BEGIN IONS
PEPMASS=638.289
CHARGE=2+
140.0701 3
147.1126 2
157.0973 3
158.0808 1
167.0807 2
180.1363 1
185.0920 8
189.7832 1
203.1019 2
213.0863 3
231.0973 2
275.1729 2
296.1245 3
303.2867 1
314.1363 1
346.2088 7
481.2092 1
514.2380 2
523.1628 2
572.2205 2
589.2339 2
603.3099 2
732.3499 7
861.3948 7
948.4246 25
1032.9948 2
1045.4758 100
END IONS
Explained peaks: 1045.4758: y9; 948.4246: y8; 185.0920: PS internal; 732.3499: y6; 346.2088: y3; 861.3948: y7; 213.0863: b2-H2O; 157.0973: PS-CO internal; 296.1245: PSE-H2O internal; 203.1019: a2; 603.3099: y5; 275.1729: y2; 572.2205: PSEEE internal; 147.1126: y1; 231.0973: b2; 514.2380: y9-H2O^2; 167.0807: PS-H2O internal; 314.1363: PSE internal
Call: ETPSEEEQAQK
Estimated confidence: 99%
PTMs: none
Explained intensity: 92%
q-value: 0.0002
Source protein: Coiled-coil domain-containing protein 9B (CCDC9B, Q6ZUT6)
Location: 361-371
Taxon: Homo sapiens
Neutral mass: 1274.563 Da

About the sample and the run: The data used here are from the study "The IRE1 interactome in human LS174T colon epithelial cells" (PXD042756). The sample derives from Homo sapiens. Experimental condition: strain: LS174T; material: colon epithelial cell line. Digestion of the proteins employed trypsin. The mass spectrometer used for acquisition was Q Exactive. Fragments with a clear isotope pattern were recalculated as singly charged ions.